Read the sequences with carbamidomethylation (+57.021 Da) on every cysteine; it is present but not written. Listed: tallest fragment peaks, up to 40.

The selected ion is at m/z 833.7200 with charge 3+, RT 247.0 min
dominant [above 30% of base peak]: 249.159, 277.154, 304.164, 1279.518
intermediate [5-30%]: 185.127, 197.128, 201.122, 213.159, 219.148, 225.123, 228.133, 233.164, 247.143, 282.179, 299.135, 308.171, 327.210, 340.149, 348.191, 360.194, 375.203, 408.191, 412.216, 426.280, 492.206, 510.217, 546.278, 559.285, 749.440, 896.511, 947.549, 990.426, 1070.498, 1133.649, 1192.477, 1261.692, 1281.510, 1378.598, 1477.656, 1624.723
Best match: YLADPSN[+0.9840]LFVVSSDFCHWGQR [0.60] or YLADPSNLFVVSSDFCHWGQR at M+1 [0.35]
A deamidated peptide is hard to tell from a heavier isotope of the unmodified one.
Protein match: Protein MEMO1 (MEMO1, Q9Y316); Position in protein: 176-196; Species: Homo sapiens
Identified fragments under the best match:
m/z 185.127: internal-LA
m/z 219.148: internal-FV-CO
m/z 247.143: internal-FV
m/z 249.159: a2
m/z 277.154: b2
m/z 348.191: b3
m/z 360.194: y3
m/z 546.278: y4
m/z 990.426: y7
m/z 1070.498: b18 2+
m/z 1192.477: y9
m/z 1279.518: y10
m/z 1378.598: y11
m/z 1477.656: y12
m/z 1624.723: y13

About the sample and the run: Derived from Homo sapiens. Experimental condition: material: ectopic endometriotic stromal cells; method: SILAC spike-in standard, Q Exactive LC-MS/MS. Protein digestion was performed with trypsin. For these spectra the fragmentation method was HCD.